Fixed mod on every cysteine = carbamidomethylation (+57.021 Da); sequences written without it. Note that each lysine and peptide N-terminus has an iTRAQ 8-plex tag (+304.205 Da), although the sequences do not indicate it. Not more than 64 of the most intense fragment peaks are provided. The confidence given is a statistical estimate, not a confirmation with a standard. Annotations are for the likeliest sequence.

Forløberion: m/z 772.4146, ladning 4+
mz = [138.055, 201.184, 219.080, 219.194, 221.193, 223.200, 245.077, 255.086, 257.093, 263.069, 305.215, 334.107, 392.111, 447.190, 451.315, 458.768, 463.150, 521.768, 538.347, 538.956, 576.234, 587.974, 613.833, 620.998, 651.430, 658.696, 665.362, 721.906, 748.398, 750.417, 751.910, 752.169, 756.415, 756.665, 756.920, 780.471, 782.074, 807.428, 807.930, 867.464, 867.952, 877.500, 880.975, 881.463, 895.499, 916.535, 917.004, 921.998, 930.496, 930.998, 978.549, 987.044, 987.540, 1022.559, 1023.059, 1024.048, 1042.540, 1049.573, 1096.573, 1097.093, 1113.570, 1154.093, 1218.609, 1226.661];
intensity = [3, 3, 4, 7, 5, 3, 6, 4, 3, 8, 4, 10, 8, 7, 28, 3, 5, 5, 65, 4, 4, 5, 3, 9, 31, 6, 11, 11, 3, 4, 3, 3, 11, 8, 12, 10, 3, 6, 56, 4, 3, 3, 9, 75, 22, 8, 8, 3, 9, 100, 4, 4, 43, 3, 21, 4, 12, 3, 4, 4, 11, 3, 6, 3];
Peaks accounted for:
y1 +K 451.315
y2 +S 538.347
y3 +L 651.430
y4 +E 780.471
y5 +D 895.499
y6 +M[Oxidation] 1042.540
y6^2+ 521.768
y7 +A 1113.570
y8 +L 1226.661
y8^2+ 613.833
b6^2+ 665.362
b7^2+ +L 721.906
b8^2+ +G 750.417
b9^2+ +D 807.930
b10^2+ +F 881.463
b11^2+ +V 930.998
b12^2+ +L 987.540
b13^2+ +A 1023.059
b14^2+ +M[Oxidation] 1096.573
b15^2+ +D 1154.093
b16^2+ +E 1218.609
y7-CH4SO 1049.573
b11-H2O^2+ 921.998
precursor-CH4SO^4+ 756.415
internal-AM[Oxidation] 219.080
internal-DE 245.077
internal-M[Oxidation]D 263.069
internal-AM[Oxidation]D 334.107
internal-M[Oxidation]DE 392.111
internal-LAM[Oxidation]D 447.190
internal-AM[Oxidation]DE 463.150
precursor-CH4SO^4+ isotope 756.665
precursor-CH4SO^4+ 2nd isotope 756.920
Top hit: GKENYELGDFVLAM[Oxidation]DELSK
Match confidence: 99%
Also possible: nothing close
PTMs: oxidation on M14
Theoretical neutral mass: 3085.6410 Da
Bonds covered: 13 of 18
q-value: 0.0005
Precursor neutral mass: 3085.629 Da
Order not shown by the fragments: G1-E6

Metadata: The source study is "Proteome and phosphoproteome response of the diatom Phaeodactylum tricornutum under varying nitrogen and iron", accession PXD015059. Sample: Phaeodactylum tricornutum. Sample details: material: cells. Proteolytic enzyme: trypsin. Mass spectrometer used: LTQ Orbitrap Velos.